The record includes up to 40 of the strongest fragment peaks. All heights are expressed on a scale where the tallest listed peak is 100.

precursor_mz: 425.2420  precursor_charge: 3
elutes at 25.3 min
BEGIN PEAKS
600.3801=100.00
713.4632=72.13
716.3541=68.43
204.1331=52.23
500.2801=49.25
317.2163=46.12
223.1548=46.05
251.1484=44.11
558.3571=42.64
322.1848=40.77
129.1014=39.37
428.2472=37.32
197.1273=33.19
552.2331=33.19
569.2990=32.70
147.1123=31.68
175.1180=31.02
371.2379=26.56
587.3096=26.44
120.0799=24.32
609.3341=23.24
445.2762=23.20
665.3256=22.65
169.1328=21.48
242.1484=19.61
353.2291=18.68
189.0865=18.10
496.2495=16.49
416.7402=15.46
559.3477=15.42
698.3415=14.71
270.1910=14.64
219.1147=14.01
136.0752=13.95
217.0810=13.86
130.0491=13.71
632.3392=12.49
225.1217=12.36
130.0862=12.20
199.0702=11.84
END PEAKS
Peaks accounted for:
- y1, 147.1123
- y2, 204.1331
- y3, 317.2163
- y4, 445.2762
- y5, 558.3571
- b2, 270.1910
- b3, 371.2379
- b4, 500.2801
- b5, 587.3096
- b6, 716.3541
- y1-H2O, 129.1014
- y1-NH3, 130.0862
- y4-NH3, 428.2472
- b3-H2O, 353.2291
- b5-H2O, 569.2990
- b6-H2O, 698.3415
- int ES-CO, 189.0865
- int ES-H2O, 199.0702
- int ES, 217.0810
- int LQ, 242.1484
Assignment: RLTESELQLGK - 0.99
Intensity explained: 50%
Bond coverage: 9 of 10
Source protein: FYVE-type domain-containing protein (aka-1, H2KZI9)
Organism: Caenorhabditis elegans
Measured neutral mass: 1272.704 Da

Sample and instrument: This sample is of Caenorhabditis elegans origin. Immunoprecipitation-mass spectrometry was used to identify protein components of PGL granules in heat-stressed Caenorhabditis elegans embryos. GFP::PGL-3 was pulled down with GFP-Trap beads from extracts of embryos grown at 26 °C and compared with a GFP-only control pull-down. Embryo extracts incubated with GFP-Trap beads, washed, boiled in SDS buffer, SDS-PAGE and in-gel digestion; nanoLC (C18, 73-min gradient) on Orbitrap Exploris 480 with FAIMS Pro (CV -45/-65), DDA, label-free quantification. Sample conditions: material: embryos; treatment: heat stress (26 °C); extract: GFP-Trap immunoprecipitation. Protein cleavage by trypsin. For these measurements the instrument was Orbitrap Exploris 480 and fragmentation was done by HCD.